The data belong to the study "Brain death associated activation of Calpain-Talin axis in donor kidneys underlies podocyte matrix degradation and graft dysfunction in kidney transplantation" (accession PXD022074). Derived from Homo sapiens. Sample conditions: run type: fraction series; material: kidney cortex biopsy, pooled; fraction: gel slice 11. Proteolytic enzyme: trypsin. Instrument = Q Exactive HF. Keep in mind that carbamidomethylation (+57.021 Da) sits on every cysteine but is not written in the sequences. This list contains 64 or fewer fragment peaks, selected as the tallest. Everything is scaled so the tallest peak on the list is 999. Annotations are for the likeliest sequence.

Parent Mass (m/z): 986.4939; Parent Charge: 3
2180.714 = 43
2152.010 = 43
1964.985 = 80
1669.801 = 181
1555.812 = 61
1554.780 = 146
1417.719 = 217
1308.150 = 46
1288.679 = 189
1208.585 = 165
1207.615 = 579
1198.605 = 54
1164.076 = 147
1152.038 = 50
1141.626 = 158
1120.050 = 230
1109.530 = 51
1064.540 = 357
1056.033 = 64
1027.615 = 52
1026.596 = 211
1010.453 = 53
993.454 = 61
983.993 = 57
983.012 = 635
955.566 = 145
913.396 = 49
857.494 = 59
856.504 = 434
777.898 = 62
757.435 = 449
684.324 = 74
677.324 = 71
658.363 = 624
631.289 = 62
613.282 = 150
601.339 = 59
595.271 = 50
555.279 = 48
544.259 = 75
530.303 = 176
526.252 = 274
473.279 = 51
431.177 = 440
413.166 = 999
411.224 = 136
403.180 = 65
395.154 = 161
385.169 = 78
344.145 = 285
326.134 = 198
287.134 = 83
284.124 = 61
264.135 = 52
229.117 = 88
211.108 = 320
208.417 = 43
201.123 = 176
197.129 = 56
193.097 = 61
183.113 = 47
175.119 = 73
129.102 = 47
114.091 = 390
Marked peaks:
175.119	y1
473.279	y5
530.303	y6
601.339	y7
658.363	y8
757.435	y9
856.504	y10
955.566	y11
1026.596	y12
1141.626	y13
1288.679	y14
1417.719	y15
1554.780	y16
777.898	y16++
1964.985	y20
983.012	y20++
1064.540	y21++
1164.076	y23++
1207.615	y24++
229.117	b2
344.145	b3
431.177	b4
544.259	b5
631.289	b6
993.454	b9
1669.801	b15
1056.033	y21-NH3++
1120.050	y22-NH3++
1198.605	y24-H2O++
211.108	b2-H2O
326.134	b3-H2O
413.166	b4-H2O
526.252	b5-H2O
613.282	b6-H2O
684.324	b7-H2O
114.091	a1
201.123	a2
403.180	a4
197.129	internal PV
287.134	internal SAQ
411.224	internal PVVD
677.324	internal PVVDHE
Sequence: [Acetyl]-VSDSISAQYPVVDHEFDAVVVGAGGAGLR
Confidence: fairly high, 90%
Chemical formula: C130H201N35O44
Explained intensity: 87%
Bond coverage: 20 of 28
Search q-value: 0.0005
Protein match: Succinate dehydrogenase [ubiquinone] flavoprotein subunit, mitochondrial (SDHA, P31040)
Location: 47-75
Species: Homo sapiens
Observed mass: 2956.460 Da